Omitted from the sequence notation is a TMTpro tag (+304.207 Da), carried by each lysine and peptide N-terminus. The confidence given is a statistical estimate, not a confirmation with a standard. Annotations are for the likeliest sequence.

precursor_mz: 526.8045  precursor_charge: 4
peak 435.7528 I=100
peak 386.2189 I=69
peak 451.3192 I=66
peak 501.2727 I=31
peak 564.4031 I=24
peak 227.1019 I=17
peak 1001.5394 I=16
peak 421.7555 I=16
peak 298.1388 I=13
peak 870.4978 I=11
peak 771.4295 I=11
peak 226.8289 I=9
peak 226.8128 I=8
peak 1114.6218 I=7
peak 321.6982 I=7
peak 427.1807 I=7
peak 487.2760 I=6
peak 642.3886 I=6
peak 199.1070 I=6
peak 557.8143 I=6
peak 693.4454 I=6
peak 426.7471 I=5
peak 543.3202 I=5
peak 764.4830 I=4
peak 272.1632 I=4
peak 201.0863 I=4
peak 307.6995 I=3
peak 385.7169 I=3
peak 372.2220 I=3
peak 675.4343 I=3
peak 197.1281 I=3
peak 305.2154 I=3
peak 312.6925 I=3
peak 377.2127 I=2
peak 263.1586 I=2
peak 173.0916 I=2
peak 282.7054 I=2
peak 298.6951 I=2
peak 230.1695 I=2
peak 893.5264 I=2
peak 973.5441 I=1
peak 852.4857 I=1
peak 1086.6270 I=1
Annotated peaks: 435.7528 b5++ | 386.2189 b4++ | 451.3192 y1 | 501.2727 b6++ | 564.4031 y2 | 227.1019 internal PE | 1001.5394 b6 | 298.1388 internal PEA | 870.4978 b5 | 771.4295 b4 | 1114.6218 b7 | 321.6982 b3++ | 427.1807 internal PEAE | 487.2760 y6-NH3++ | 642.3886 b3 | 199.1070 internal PE-CO | 557.8143 b7++ | 693.4454 y3 | 426.7471 b5-H2O++ | 543.3202 b2 | 764.4830 y4 | 272.1632 b2++ | 201.0863 internal EA | 675.4343 y3-H2O | 305.2154 tag ion | 312.6925 b3-H2O++ | 377.2127 b4-H2O++ | 263.1586 b2-H2O++ | 173.0916 internal EA-CO | 282.7054 y2++ | 893.5264 y5 | 973.5441 y6-NH3 | 852.4857 b5-H2O | 1086.6270 y7-NH3
Suggested sequence: HTVEVMIPEAEIK (0.99)
Order taken from the database: H1-T2

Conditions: Peptides were produced with trypsin as the protease. Spectrometer: Orbitrap Fusion Lumos.